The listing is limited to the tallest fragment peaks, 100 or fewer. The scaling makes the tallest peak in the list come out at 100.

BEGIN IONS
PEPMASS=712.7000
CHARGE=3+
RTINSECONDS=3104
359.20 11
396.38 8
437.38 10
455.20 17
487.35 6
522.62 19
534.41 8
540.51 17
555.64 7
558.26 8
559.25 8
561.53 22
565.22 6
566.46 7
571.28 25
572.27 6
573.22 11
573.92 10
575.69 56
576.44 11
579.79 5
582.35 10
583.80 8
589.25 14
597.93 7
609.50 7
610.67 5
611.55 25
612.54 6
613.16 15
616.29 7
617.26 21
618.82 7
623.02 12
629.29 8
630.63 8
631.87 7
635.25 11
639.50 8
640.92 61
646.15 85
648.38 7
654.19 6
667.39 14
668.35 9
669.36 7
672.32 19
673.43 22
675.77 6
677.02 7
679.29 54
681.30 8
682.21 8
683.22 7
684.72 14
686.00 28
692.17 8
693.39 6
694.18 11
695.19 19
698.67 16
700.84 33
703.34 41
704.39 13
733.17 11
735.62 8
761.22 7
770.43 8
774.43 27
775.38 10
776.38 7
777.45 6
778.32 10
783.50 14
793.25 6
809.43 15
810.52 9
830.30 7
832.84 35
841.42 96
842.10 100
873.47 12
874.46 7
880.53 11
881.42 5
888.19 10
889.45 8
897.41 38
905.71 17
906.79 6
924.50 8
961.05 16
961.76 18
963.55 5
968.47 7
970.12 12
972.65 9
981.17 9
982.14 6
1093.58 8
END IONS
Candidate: TPQQPDVLVDYAHTPDALR (0.99)
Elemental formula: C94H146N26O31
Error: +6.3 ppm
Bonds covered: 12 of 18
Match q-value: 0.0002
Source protein: UDP-N-acetylmuramoyl-L-alanyl-D-glutamate--2,6-diaminopimelate ligase (murE, A0A1E7YMX4)
Residues the ladder does not order: P2-Q3, P5-D6, L8-V9, P15-D16, A17-R19
Peak labels: 359.20 -> y3, 455.20 -> b4, 571.28 -> y5, 572.27 -> y5 M+1, 579.79 -> y10++, 667.39 -> b6, 672.32 -> y6, 679.29 -> y18+++, 686.00 -> y12++, 733.17 -> b13++, 783.50 -> b14++, 809.43 -> y7, 810.52 -> y7 M+1, 841.42 -> y15++, 880.53 -> y8, 881.42 -> y8 M+1, 889.45 -> b16++, 905.71 -> y16++, 1093.58 -> b10

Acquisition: The sample comes from Acidithiobacillus caldus. The sample: strain: DSM 8584; genome: GCF_000175575.2; setting: axenic continuous culture, 38 °C; medium: Mackintosh basal salt medium with 5 mM potassium tetrathionate, pH 2.0. Peptides were generated by digestion with trypsin. MS/MS on LTQ Orbitrap Elite, fragmentation by CID. Fragment m/z values are accurate only to about 0.5.